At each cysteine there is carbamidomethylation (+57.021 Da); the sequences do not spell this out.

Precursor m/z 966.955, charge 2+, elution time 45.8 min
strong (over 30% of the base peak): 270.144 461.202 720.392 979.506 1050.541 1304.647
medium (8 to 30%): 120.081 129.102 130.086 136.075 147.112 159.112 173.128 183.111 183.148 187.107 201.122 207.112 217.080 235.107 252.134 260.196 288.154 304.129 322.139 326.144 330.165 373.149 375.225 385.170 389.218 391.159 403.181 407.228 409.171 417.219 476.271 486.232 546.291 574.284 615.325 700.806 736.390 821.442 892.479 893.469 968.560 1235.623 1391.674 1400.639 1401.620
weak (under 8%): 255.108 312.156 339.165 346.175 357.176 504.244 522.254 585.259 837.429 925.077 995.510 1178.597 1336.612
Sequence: unidentified
Observed mass: 1931.895 Da

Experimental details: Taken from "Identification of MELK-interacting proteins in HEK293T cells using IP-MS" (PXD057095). Taxonomy: Homo sapiens. HEK293T cells transfected 48 h with FLAG-MELK or empty vector; lysates immunoprecipitated with anti-FLAG M2 agarose, eluted with 3×FLAG peptide, trypsin digested; LC-MS/MS on Q Exactive HF. Sample conditions: strain: HEK293T; material: cell lysate; extract: anti-FLAG immunoprecipitate, 3×FLAG peptide eluate; time: 48 h after transfection. The digesting enzyme was trypsin. Fragmentation by HCD; spectra measured on Q Exactive HF.